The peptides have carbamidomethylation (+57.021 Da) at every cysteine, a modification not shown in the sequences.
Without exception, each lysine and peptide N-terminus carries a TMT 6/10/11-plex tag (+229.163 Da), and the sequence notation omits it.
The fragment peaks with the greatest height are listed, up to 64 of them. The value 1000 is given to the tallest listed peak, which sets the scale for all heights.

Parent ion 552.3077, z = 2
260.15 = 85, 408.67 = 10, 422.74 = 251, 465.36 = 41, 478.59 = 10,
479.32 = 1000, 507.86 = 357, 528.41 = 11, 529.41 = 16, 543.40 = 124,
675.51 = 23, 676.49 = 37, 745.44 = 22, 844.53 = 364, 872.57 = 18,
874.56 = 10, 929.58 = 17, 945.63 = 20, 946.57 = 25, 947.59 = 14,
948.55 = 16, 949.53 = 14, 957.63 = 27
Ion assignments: 543.40 (precursor-H2O²⁺); 929.58 (b7)
Suggested sequence: LGGLM(ox)DPR
Est. probability: 0.60
Competing matches: -
Precursor neutral mass: 1102.601 Da

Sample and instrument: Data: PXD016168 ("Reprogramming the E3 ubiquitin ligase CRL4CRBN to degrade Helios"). Sampled organism(s): Homo sapiens. Experimental condition: run type: fraction series; strain: Jurkat; material: cells; health: T-cell acute lymphoblastic leukemia cell line; time: 4 hours; tmt channels: vehicle (DMSO) x3, ALV1 1 µM, ALV2 1 µM; fraction: 13. Digestion was done with trypsin. Acquired on Orbitrap Fusion Lumos with CID. Fragment masses are of low resolution, good to about 0.5 m/z.